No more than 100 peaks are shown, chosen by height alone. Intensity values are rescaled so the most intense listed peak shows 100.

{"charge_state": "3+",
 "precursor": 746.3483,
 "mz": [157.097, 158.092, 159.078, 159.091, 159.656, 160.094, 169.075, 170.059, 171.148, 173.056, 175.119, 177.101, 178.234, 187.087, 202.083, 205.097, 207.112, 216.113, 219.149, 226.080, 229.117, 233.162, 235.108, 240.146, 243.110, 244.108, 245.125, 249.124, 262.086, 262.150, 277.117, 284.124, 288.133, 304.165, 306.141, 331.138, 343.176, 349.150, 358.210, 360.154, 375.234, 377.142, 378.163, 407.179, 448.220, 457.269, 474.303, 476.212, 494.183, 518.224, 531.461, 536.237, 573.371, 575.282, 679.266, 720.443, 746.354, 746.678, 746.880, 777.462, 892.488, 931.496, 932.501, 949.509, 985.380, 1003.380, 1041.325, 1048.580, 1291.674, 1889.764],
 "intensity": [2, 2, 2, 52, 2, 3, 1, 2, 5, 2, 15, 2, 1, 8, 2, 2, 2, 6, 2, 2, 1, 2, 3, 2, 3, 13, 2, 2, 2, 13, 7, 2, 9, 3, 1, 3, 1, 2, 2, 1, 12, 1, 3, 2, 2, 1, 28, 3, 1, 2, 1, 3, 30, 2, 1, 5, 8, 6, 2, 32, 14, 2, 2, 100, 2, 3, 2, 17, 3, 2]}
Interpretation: ASFETC(cam)SYGWVGDGFVVISR
Certainty: confident
Not ruled out: -
Modifications: carbamidomethylation on C6 | Calculated mass: 2236.0259 Da | Error: -1.3 ppm | Backbone bonds with an ion: 15 of 19 | Order taken from the database: A1-S2, E4-T5, C6-Y8
Annotated peaks: y9 = 949.509 | imm(W) = 159.091 | y7 = 777.462 | y5 = 573.371 | y4 = 474.303 | y10 = 1048.580 | y1 = 175.119 | y8 = 892.488 | internal-GW = 244.108 | y2 = 262.150 | y3 = 375.234 | b3-H2O = 288.133 | prec+++ = 746.354 | internal-FE = 277.117 | internal-GW-CO = 216.113 | y6 = 720.443 | internal-SF = 235.108 | imm(W) isotope = 160.094 | b5 = 536.237 | b9 = 1003.380 | internal-GFV = 304.165 | internal-FET = 378.163 | y12 = 1291.674 | b2 = 159.078 | internal-GF = 205.097 | y2-NH3 = 245.125 | y9-H2O isotope = 932.501 | y9-H2O = 931.496 | b9-H2O = 985.380 | b5-H2O = 518.224 | internal-GF-CO = 177.101 | internal-TC(cam) = 262.086 | internal-GD = 173.056 | y3-NH3 = 358.210 | internal-VG = 157.097 | internal-FE-CO = 249.124 | y1-NH3 = 158.092 | internal-SF-CO = 207.112 | internal-GWV = 343.176 | b3 = 306.141 | internal-FET-H2O = 360.154

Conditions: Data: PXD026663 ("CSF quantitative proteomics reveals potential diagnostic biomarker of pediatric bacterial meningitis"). Sample source (organism): Homo sapiens. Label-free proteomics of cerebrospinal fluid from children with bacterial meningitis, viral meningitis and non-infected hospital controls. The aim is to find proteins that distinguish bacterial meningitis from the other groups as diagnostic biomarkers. Proteins were cut into peptides with trypsin. Instrument | Q Exactive. Processing: isotope clusters collapsed and converted to charge 1; other peaks left as measured.